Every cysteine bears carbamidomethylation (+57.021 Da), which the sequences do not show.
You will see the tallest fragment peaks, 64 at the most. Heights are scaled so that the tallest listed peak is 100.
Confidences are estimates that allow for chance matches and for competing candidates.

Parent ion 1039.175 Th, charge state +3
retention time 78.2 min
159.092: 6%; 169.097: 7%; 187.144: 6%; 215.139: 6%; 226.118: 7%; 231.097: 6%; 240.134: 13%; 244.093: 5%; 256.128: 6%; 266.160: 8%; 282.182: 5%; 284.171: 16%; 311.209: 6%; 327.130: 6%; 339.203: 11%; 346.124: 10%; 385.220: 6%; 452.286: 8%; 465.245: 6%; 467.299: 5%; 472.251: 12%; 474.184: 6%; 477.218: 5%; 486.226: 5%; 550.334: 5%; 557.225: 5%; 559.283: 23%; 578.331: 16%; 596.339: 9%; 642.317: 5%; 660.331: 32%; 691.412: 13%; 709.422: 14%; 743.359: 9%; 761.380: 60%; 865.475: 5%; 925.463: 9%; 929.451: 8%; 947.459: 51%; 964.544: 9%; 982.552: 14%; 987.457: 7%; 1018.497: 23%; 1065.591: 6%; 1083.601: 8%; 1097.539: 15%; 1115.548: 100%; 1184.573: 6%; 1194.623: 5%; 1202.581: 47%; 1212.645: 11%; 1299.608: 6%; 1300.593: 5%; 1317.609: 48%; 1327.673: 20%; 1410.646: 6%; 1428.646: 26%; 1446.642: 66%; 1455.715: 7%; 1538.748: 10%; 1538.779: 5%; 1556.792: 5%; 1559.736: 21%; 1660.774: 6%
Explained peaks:
284.17: y2
385.22: y3
472.25: y4
559.28: y5
660.33: y6
761.38: y7
947.46: y8
1018.50: y9
1115.55: y10
1202.58: y11
1317.61: y12
1446.64: y13
1559.74: y14
1660.77: y15
596.34: b6
709.42: b7
982.55: b10
1083.60: b11
1212.65: b12
1327.67: b13
1556.79: b15
266.16: y2-H2O
642.32: y6-H2O
929.45: y8-H2O
1097.54: y10-H2O
1184.57: y11-H2O
1299.61: y12-H2O
1300.59: y12-NH3
1428.65: y13-H2O
240.13: b2-H2O
465.25: b5-H2O
578.33: b6-H2O
691.41: b7-H2O
865.48: b9-H2O
964.54: b10-H2O
1065.59: b11-H2O
1538.78: b15-H2O
169.10: int PA
187.14: int TI-CO
215.14: int TI
226.12: int GPA
231.10: int TE
244.09: int DQ
256.13: int SPA
282.18: int PAL
339.20: int GPAL
346.12: int TED
474.18: int TEDQ
159.09: immonium W
Peptide matches:
1. EKGPALLSSVTEDQTIEDSPAWTTSSTHK (prob. 99%)
Mods: none
Elemental formula: C133H211N35O51
Calculated monoisotopic mass: 3114.4993 Da
Intensity explained: 89%
Bonds covered: 20 of 28
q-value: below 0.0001
Protein match: Uncharacterized protein (g.19950, A0A1B6F1Q0)
Precursor neutral mass: 3114.503 Da
Stretches of unproven order: E1-L6, S8-V10, H28-K29

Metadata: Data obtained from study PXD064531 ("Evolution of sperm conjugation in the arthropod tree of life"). Recorded for this sample: organism: Cuerna striata; material: spermatostyles (pooled from several males); extract: SDS-PAGE gel slice, in-gel tryptic digest; fraction: gel slice 2. The digest was prepared with trypsin. Data acquired on Orbitrap Fusion Lumos.